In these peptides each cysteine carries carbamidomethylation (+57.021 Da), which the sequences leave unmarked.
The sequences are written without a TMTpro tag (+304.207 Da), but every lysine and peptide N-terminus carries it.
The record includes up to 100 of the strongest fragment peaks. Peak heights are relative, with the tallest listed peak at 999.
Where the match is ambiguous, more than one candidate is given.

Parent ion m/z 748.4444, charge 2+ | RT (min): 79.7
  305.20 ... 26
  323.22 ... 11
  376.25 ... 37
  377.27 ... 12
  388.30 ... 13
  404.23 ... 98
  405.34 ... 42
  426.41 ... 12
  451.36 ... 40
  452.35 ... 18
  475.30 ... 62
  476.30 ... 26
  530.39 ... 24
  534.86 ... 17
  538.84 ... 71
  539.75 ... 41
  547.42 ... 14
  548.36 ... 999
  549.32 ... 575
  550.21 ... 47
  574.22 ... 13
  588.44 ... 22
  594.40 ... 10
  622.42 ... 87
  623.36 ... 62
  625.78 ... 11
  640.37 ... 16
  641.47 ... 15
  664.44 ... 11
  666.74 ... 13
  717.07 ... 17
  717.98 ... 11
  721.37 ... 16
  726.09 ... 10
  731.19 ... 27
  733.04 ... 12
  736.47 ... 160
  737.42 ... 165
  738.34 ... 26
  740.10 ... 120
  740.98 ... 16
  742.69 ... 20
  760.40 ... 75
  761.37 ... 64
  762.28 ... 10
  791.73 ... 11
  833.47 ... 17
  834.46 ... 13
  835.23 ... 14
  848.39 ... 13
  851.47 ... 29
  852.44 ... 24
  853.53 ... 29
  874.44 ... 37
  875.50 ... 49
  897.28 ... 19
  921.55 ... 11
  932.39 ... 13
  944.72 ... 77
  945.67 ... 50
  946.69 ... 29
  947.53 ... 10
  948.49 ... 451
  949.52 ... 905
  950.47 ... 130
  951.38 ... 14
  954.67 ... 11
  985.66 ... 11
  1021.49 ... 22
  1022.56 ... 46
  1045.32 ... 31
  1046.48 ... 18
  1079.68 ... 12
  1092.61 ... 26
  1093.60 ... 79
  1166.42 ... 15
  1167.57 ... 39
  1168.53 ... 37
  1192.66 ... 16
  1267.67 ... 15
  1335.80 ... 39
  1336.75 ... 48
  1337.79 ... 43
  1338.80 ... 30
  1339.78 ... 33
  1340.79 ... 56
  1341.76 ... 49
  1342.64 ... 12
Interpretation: VAFNPDPK (prob. 99%)
Precursor error: +3.4 ppm; Bond coverage: 6 of 7; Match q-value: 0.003; Stretches of unproven order: P5-D6
Peaks accounted for:
376.25 a1
404.23 b1
451.36 y1
475.30 b2
476.30 b2 M+1
530.39 y2-H2O
548.36 y2
622.42 b3
736.47 b4
760.40 y4
874.44 y5
948.49 b6
1021.49 y6
1092.61 y7

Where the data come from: Organism of origin: Rattus norvegicus. Sample conditions: strain: Sprague Dawley; material: supraoptic nucleus (neuronal cell bodies); group: treatments mixed within TMT plex: control and 48 h water deprivation; fraction: 13. Proteins were subjected to digestion with trypsin. Measured on Orbitrap Fusion Lumos (CID). Expect fragment mass errors of up to 0.5 m/z.